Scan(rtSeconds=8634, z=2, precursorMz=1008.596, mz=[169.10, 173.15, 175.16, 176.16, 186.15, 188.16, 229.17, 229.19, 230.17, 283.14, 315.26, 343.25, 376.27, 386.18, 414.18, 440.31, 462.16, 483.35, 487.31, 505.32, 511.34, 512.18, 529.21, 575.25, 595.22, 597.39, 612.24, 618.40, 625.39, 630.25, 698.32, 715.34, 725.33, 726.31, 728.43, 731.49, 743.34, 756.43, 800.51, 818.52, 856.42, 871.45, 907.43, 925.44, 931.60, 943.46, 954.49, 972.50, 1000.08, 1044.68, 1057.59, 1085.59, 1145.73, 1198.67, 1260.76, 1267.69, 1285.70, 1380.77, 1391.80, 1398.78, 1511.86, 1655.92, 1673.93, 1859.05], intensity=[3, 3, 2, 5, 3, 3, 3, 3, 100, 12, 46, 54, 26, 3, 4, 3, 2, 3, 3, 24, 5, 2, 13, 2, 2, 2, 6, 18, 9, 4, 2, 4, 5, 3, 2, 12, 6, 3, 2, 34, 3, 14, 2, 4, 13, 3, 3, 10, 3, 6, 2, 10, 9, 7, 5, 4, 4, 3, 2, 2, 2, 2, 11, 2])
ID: (+229.16)-LPANMDTLISLIEK(+229.16) (confidence 0.99)
Intensity explained: 88%
Bonds covered: 13 of 13
Measured neutral mass: 2015.177 Da
Order not shown by the fragments: none
Annotated peaks:
376.27 y1
505.32 y2
618.40 y3
731.49 y4
818.52 y5
931.60 y6
1044.68 y7
1145.73 y8
1260.76 y9
1391.80 y10
1673.93 y13
343.25 b1
440.31 b2
511.34 b3
625.39 b4
756.43 b5
871.45 b6
972.50 b7
1085.59 b8
1198.67 b9
1285.70 b10
1398.78 b11
1511.86 b12
487.31 y2-H2O
800.51 y5-H2O
1655.92 y13-H2O
954.49 b7-H2O
1267.69 b10-H2O
1380.77 b11-H2O
315.26 a1
483.35 a3
597.39 a4
728.43 a5
1057.59 a8
1000.08 p-NH3++
169.10 int. PA
283.14 int. PAN
414.18 int. PANM
462.16 int. NMDT
529.21 int. PANMD
630.25 int. PANMDT
230.17 cleaved tag

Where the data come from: Sampled organism(s): Drosophila melanogaster. The study asks how the skeletal muscle proteome of Drosophila changes with age, as part of work on the ubiquitin-conjugating enzyme UBE2D/eff in proteostasis. Thoraces from young (1-week) and old (8-week) male w1118 flies (5 biological replicates each) were TMT-labelled, pooled and fractionated, so every run holds all samples. The protease here was trypsin. The instrument was Orbitrap Fusion, and the fragmentation method was HCD.